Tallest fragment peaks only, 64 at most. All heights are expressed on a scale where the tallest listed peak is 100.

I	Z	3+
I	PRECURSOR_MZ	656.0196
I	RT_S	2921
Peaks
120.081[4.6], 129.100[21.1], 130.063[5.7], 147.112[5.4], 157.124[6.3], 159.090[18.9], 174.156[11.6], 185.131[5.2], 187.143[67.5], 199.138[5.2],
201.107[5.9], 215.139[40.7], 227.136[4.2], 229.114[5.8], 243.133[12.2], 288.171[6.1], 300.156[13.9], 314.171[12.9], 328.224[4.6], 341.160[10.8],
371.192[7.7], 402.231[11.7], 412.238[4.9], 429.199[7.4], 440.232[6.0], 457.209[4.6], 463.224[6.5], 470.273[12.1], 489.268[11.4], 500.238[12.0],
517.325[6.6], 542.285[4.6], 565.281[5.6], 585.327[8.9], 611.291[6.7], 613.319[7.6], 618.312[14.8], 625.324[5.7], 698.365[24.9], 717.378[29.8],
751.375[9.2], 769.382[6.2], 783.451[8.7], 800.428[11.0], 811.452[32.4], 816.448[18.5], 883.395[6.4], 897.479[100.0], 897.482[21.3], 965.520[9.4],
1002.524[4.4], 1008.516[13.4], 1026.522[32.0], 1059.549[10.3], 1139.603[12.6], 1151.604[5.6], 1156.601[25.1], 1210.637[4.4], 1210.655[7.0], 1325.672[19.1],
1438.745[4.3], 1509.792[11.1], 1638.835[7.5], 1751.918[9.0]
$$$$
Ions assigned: 147.112 (y(1) +K), 800.428 (y(7)), 897.479 (y(8) +P), 1026.522 (y(9) +E), 1139.603 (y(10) +I), 1210.637 (y(11) +A), 1325.672 (y(12) +D), 1438.745 (y(13) +I), 1509.792 (y(14) +A), 1638.835 (y(15) +E), 1751.918 (y(16) +L), 215.139 (b(2) +TL), 328.224 (b(3) +L), 440.232 (y(8)-H2O++), 1008.516 (y(9)-H2O), 187.143 (a(2)), 243.133 (int LE), 300.156 (int AID), 314.171 (int LEA), 371.192 (int AIDA), 429.199 (int EAID)
Best candidate: TLLEAIDAIEPPSRPTDK
Match confidence: high, 99%
Modified residues: none
Molecular formula: C86H144N22O30
Monoisotopic mass: 1965.0419 Da
Mass error: -2.5 ppm
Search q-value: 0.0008
Stretches of unproven order: T1-L2, P12-D17

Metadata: Proteolysis: trypsin.